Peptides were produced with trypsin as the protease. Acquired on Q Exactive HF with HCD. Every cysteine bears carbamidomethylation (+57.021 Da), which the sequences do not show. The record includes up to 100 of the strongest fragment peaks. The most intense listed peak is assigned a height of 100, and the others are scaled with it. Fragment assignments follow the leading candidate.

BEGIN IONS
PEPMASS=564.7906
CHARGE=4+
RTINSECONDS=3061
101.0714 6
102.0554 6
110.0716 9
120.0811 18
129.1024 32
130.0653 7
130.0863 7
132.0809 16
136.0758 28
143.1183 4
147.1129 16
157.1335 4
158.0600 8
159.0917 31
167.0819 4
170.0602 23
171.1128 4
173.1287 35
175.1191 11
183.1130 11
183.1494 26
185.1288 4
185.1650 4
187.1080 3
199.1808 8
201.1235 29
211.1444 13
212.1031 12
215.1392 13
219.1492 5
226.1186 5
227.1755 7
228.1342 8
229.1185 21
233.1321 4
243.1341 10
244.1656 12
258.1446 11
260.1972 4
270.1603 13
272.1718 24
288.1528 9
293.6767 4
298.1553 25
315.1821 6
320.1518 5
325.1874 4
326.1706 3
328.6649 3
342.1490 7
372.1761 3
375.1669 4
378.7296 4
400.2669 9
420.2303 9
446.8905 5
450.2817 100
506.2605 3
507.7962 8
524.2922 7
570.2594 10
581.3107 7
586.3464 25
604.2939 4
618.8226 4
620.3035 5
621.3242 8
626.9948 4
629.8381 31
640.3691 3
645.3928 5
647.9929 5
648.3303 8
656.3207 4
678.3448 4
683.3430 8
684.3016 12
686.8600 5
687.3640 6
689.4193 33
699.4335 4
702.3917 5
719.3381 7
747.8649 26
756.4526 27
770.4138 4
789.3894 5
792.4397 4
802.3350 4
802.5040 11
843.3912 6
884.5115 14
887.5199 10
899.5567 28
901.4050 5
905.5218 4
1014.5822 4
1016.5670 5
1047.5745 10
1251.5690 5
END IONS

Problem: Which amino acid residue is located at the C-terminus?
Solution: The residue is arginine (R).

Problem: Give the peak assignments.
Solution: 101.07 -> immonium Q, 136.08 -> immonium Y, 159.09 -> immonium W, 175.12 -> y(1), 272.17 -> y(2), 293.68 -> y(4)²⁺, 298.16 -> b(2)-NH3, 315.18 -> b(2), 320.15 -> b(5)-NH3²⁺, 328.66 -> b(5)²⁺, 342.15 -> int(PPM[+15.9949]), 375.17 -> int(PNY), 378.73 -> y(6)²⁺, 400.27 -> y(3), 420.23 -> y(10)³⁺, 524.29 -> y(8)²⁺, 570.26 -> int(PPM[+15.9949]ID), 581.31 -> y(9)²⁺, 586.35 -> y(4), 621.32 -> y(10)-NH3²⁺, 629.84 -> y(10)²⁺, 647.99 -> y(16)³⁺, 648.33 -> y(16)³⁺ 13C, 656.32 -> b(5), 678.34 -> y(11)-NH3²⁺, 684.30 -> int(PPM[+15.9949]IDN), 686.86 -> y(11)²⁺, 687.36 -> y(11)²⁺ 13C, 699.43 -> y(5), 756.45 -> y(6), 884.51 -> y(7), 1047.57 -> y(8)

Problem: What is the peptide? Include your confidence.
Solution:
1. WKPPM[+15.9949]IDNPNYQGIWKPR, 99%